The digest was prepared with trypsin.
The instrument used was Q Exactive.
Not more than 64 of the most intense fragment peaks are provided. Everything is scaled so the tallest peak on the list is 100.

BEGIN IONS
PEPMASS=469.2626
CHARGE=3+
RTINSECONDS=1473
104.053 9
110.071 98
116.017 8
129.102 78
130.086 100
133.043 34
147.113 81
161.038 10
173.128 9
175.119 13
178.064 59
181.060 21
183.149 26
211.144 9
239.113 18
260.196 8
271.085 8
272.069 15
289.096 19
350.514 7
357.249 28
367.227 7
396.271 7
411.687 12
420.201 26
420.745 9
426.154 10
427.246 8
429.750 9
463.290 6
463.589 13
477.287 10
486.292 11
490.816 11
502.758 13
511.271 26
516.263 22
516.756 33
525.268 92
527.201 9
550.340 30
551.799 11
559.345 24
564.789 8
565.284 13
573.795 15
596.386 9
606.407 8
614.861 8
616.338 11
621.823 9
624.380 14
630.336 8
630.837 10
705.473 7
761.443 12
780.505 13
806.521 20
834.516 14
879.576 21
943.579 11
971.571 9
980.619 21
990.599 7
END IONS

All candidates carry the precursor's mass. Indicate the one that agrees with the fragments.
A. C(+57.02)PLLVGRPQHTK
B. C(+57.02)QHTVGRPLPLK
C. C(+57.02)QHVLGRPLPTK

Answer: B

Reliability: 99%
Assigned peaks: 147.113: y1, 260.196: y2, 357.249: y3, 780.505: y7, 879.576: y8, 980.619: y9, 490.816: y9++, 559.345: y10++, 289.096: b2, 426.154: b3, 527.201: b4, 420.201: b7++, 525.268: b9++, 573.795: b10++, 630.336: b11++, 129.102: y1-H2O, 130.086: y1-NH3, 550.340: y10-H2O++, 614.861: y11-NH3++, 271.085: b2-H2O, 272.069: b2-NH3, 411.687: b7-NH3++, 516.263: b9-H2O++, 516.756: b9-NH3++, 564.789: b10-H2O++, 565.284: b10-NH3++, 621.823: b11-NH3++, 133.043: a1, 463.589: p-NH3+++, 183.149: internal PL-CO, 211.144: internal PL, 239.113: internal HT, 110.071: imm(H), 630.837: b11++ isotope